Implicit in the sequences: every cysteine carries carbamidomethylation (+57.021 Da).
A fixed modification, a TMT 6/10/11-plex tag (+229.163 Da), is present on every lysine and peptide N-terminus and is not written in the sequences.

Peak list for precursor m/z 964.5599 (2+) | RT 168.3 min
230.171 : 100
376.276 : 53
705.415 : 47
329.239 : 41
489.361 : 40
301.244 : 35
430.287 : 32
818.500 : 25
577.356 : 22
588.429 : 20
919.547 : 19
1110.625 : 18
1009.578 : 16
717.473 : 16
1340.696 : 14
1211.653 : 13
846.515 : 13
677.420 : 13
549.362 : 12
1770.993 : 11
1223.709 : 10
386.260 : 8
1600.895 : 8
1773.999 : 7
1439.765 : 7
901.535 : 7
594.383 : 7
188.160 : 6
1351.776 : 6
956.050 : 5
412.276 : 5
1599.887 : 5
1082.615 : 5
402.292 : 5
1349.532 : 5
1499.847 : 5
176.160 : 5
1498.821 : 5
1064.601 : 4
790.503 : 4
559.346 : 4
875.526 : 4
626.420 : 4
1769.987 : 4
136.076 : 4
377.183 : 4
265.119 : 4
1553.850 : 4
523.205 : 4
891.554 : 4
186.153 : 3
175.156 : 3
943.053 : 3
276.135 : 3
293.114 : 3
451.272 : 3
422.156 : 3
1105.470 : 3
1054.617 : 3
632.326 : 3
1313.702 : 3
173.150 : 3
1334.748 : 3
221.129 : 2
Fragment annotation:
y1+ +K	376.28
y2+ +L	489.36
y3+ +V	588.43
y4+ +E	717.47
y5+ +E	846.52
y6+ +Y	1009.58
y7+ +T	1110.63
y8+ +L	1223.71
y9+ +Q	1351.78
y11+ +TF	1599.89
b1+ +V	329.24
b2+ +T	430.29
b3+ +F	577.36
b4+ +Q	705.42
b5+ +L	818.50
b6+ +T	919.55
b7+ +Y	1082.62
b8+ +E	1211.65
b9+ +E	1340.70
b10+ +V	1439.77
y9-NH3+	1334.75
b2-H2O+	412.28
b3-H2O+	559.35
b6-H2O+	901.54
b7-H2O+	1064.60
a1+	301.24
a2+	402.29
a3+	549.36
a4+	677.42
a5+	790.50
a6+	891.55
a7+	1054.62
precursor-NH3++	956.05
internal TY	265.12
internal FQ	276.14
internal YE	293.11
internal TFQ	377.18
internal YEE	422.16
internal TYEE	523.21
imm Y	136.08
whole tag	230.17
y11+ iso1	1600.90
Sequence: VTFQLTYEEVLK 99%
Elemental formula: C85[13C]8H148N16[15N]2O25; Mass error: -1.0 ppm; Bond coverage: 11 of 11; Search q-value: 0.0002; Protein's organism: Homo sapiens; Measured neutral mass: 1927.105 Da; Stretches of unproven order: none

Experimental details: Source organism: Homo sapiens. Experimental condition: material: lung tissue; clinical group: never-smoker lung adenocarcinoma without EGFR or ALK alteration; extract: tryptic peptides, high-pH reversed-phase fraction, global proteome; fraction: 9. Digestion protease: trypsin. The measurements used Q Exactive as the mass spectrometer and HCD for fragmentation.